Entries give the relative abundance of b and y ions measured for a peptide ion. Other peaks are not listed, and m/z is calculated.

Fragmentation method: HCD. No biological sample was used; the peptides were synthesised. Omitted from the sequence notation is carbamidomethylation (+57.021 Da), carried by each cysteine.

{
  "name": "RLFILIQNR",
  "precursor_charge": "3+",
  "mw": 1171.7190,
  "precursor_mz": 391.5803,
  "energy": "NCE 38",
  "mz": [175.119, 270.192, 289.162, 417.220, 417.261, 530.305, 530.345, 643.429],
  "h": [100, 21, 28, 56, 68, 70, 70, 42],
  "ann": ["y1", "b2", "y2", "y3", "b3", "y4", "b4", "b5"]
}

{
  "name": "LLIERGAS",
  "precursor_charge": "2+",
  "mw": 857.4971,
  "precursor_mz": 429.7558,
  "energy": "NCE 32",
  "mz": [106.050, 227.175, 316.672, 390.210, 519.252, 632.336, 745.420],
  "h": [1, 12, 1, 7, 25, 100, 29],
  "ann": ["y1", "b2", "y6 2+", "y4", "y5", "y6", "y7"]
}

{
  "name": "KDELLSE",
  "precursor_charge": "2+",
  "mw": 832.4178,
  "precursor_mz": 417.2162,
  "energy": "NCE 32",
  "mz": [148.060, 235.092, 244.129, 348.177, 373.172, 486.256, 599.340, 686.372],
  "h": [100, 96, 25, 2, 14, 41, 25, 5],
  "ann": ["y1", "y2", "b2", "y3", "b3", "b4", "b5", "b6"]
}

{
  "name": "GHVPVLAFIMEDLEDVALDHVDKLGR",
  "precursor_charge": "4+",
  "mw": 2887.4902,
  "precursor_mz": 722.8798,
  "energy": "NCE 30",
  "mz": [175.119, 195.088, 232.140, 294.156, 302.184, 337.703, 345.224, 411.237, 412.741, 467.779, 470.254, 473.319, 490.277, 526.796, 527.286, 533.299, 562.315, 588.346, 597.821, 603.361, 611.849, 652.323, 655.334, 669.362, 674.398, 687.415, 690.018, 733.884, 790.426, 821.467, 824.474, 847.939, 865.788, 912.460, 934.551, 939.501, 977.981, 1034.523, 1052.585, 1065.591, 1108.057, 1123.622, 1143.575, 1200.117, 1222.690, 1309.661, 1337.717, 1466.760],
  "h": [2, 12, 5, 20, 1, 16, 4, 31, 5, 22, 2, 14, 9, 6, 4, 4, 13, 7, 1, 13, 16, 6, 3, 26, 65, 4, 2, 43, 34, 91, 19, 62, 1, 77, 29, 10, 100, 20, 7, 3, 7, 10, 2, 1, 3, 3, 3, 1],
  "ann": ["y1", "b2", "y2", "b3", "b6 2+", "b7 2+", "y3", "b8 2+", "y7 2+", "b9 2+", "y8 2+", "y4", "b5", "y9 2+", "y14 3+", "b10 2+", "y10 2+", "y5", "b11 2+", "b6", "y11 2+", "y17 3+", "b12 2+", "y12 2+", "b7", "y6", "y18 3+", "y13 2+", "y14 2+", "b8", "y7", "y15 2+", "y23 3+", "y16 2+", "b9", "y8", "y17 2+", "y18 2+", "y9", "b10", "y19 2+", "y10", "y20 2+", "y21 2+", "y11", "b12", "y12", "y13"]
}